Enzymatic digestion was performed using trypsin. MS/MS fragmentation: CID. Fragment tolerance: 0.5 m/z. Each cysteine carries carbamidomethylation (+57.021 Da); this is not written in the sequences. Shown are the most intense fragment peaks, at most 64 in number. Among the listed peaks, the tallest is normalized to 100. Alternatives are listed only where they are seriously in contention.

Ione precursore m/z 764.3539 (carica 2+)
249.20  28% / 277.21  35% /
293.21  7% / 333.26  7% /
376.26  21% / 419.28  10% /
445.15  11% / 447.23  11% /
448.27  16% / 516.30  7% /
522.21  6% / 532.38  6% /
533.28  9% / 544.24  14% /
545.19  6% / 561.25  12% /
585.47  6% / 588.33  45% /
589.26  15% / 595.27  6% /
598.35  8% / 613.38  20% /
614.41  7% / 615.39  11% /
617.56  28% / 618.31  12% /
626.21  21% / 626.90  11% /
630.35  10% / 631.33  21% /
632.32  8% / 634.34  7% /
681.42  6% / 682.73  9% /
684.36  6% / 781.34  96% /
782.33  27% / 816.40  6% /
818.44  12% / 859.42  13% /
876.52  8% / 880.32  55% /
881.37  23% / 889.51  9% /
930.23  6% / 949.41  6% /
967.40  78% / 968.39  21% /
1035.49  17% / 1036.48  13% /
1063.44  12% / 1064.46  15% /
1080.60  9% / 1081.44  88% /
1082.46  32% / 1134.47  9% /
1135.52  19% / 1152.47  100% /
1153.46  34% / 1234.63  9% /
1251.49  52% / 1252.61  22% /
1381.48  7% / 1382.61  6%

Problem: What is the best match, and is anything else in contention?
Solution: YLVANSVEGM[Oxidation]DADK [very strong]

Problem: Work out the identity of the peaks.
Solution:
* 249.20 = a2
* 277.21 = b2
* 333.26 = y3
* 376.26 = b3
* 419.28 = a4
* 447.23 = b4
* 448.27 = y4
* 532.38 = y10-18^2
* 533.28 = a5
* 544.24 = b5-17
* 545.19 = b5-17 M+1
* 561.25 = b5
* 595.27 = y5
* 626.21 = y12^2
* 630.35 = b6-18
* 631.33 = b6-17
* 632.32 = b6-17 M+1
* 634.34 = y6-18
* 682.73 = y13^2
* 781.34 = y7
* 782.33 = y7 M+1
* 859.42 = b8-17
* 876.52 = b8
* 880.32 = y8
* 881.37 = y8 M+1
* 949.41 = y9-18
* 967.40 = y9
* 968.39 = y9 M+1
* 1063.44 = b10-17 or y10-18
* 1064.46 = y10-17
* 1080.60 = b10
* 1081.44 = y10
* 1082.46 = y10 M+1
* 1134.47 = y11-18
* 1135.52 = y11-17
* 1152.47 = y11
* 1153.46 = y11 M+1
* 1251.49 = y12
* 1252.61 = y12 M+1
* 1381.48 = b13
* 1382.61 = b13 M+1